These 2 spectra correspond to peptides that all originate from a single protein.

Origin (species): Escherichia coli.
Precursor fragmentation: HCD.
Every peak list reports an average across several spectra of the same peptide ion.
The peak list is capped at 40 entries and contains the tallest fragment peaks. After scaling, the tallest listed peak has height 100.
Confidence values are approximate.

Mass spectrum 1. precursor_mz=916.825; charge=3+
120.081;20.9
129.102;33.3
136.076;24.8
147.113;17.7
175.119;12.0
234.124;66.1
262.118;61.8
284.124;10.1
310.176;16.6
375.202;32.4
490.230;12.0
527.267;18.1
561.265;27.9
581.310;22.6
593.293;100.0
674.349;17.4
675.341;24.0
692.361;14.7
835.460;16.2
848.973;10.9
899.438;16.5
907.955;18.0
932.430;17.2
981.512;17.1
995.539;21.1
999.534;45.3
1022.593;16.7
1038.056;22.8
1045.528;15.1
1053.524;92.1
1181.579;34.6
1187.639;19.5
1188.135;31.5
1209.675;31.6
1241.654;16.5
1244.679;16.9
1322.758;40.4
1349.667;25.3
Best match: NFIDAIIKEKINPAGAPTYVPGEYK
Certainty: high, 99%
Annotated peaks: immonium F = 120.081, y1-H2O = 129.102, immonium Y = 136.076, y1 = 147.113, a2 = 234.124, b2 = 262.118, internal PGE = 284.124, y2 = 310.176, b3 = 375.202, b4 = 490.230, y9++ = 527.267, b5 = 561.265, y5 = 593.293, b6 = 674.349, y13++ = 675.341, y6 = 692.361, y18++ = 981.512, y19++ = 1038.056, y9 = 1053.524, y11 = 1181.579, y22++ = 1187.639, y22++ iso1 = 1188.135, y13 = 1349.667

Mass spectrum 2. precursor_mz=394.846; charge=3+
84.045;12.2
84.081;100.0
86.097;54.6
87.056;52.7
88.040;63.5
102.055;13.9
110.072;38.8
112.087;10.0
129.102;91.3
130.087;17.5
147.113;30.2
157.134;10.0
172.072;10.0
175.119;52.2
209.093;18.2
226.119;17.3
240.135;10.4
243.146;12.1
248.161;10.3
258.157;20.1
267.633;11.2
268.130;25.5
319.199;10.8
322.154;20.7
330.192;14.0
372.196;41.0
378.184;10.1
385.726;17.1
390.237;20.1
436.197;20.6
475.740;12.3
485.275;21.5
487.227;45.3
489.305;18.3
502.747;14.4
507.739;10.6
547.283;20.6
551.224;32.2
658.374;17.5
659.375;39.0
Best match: NKELM[Oxidation]DNM[Oxidation]R
Certainty: high, 99%
Annotated peaks: immonium E-H2O = 84.045, immonium K-NH3 = 84.081, immonium L/I = 86.097, a1 = 87.056, immonium D = 88.040, immonium E = 102.055, immonium R-NH3 = 112.087, y1 = 175.119, b2-NH3 = 226.119, b2 = 243.146, y2-CH4SO = 258.157, y2 = 322.154, b3 = 372.196, y3 = 436.197, b4 = 485.275, y4-CH4SO = 487.227, y4 = 551.224

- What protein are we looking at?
  Trigger factor (tig, P0A850).

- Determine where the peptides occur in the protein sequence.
  NFIDAIIKEKINPAGAPTYVPGEYK (74-98), NKELMDNMR (391-399).

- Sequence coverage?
  Coverage 8% (34/432 residues).